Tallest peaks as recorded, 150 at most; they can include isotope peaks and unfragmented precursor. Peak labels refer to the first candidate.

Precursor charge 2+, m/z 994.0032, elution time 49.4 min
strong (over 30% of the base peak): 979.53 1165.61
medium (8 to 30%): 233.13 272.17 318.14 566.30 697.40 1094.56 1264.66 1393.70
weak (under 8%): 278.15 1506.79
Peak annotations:
272.17: y2 +PR
697.40: y6
979.53: y9 +PAN
1094.56: y10 +D
1264.66: y12 +VA
1393.70: y13 +E
1506.79: y14 +L
318.14: b3 +YGP
Best match: YGPYLEVADPANPEAKPR (0.99)
Modified residues: none
Monoisotopic mass: 1985.9847 Da
Precursor error: +3.6 ppm
Explained intensity: 74%
Backbone bonds with an ion: 8 of 17
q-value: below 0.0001
Order not fixed by the main ion series: Y1-P3, V7-A8, P10-N12, P13-K16, P17-R18

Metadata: The specimen is from Microbacterium sp. Sample details: strain: HG3. Digestion was done with trypsin. Analysis was carried out on Q Exactive HF.